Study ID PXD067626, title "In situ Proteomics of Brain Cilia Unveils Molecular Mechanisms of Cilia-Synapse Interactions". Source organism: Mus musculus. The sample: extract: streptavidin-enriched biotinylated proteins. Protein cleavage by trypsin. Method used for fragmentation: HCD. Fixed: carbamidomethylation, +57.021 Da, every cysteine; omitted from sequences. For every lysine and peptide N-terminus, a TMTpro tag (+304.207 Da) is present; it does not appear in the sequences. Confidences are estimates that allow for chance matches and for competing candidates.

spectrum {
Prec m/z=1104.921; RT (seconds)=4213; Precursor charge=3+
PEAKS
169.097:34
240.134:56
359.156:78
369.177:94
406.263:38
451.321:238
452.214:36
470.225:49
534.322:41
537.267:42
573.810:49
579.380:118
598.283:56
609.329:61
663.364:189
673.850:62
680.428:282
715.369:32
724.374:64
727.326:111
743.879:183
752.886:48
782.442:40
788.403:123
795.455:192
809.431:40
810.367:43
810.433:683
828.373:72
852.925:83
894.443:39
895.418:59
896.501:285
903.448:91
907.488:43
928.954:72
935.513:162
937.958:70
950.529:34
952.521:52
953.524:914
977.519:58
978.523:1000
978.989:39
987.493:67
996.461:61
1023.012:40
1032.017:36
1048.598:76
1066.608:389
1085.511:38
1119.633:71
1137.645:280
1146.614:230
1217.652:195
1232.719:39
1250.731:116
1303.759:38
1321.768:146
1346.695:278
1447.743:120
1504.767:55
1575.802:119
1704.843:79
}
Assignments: internal PA at 169.097; internal APA at 240.134; internal AETG at 359.156; internal PAAE at 369.177; b1 at 406.263; y1 at 451.321; internal PAAET at 470.225; b2 at 534.322; internal PAPAAE at 537.267; y2 at 579.380; b3 at 663.364; y3 at 680.428; a4 at 782.442; y4 at 795.455; b4 at 810.433; y5 at 896.501; b5 at 907.488; y6-H2O at 935.513; a6 at 950.529; y6 at 953.524; b6 at 978.523; y7-H2O at 1048.598; y7 at 1066.608; y8-H2O at 1119.633; y8 at 1137.645; b8 at 1146.614; b9 at 1217.652; y9-H2O at 1232.719; y9 at 1250.731; y10-H2O at 1303.759; y10 at 1321.768; b10 at 1346.695; b11 at 1447.743; b12 at 1504.767; b13 at 1575.802; b14 at 1704.843
Match: TQEFPAPAAETGAETSVALALGTDTQK (confident, 99%)
Formula: C132[13C]14H236N32[15N]4O50
Calculated monoisotopic mass: 3311.7382 Da
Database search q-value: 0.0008
Residues whose order the peaks leave open: P7-A8, T15-V17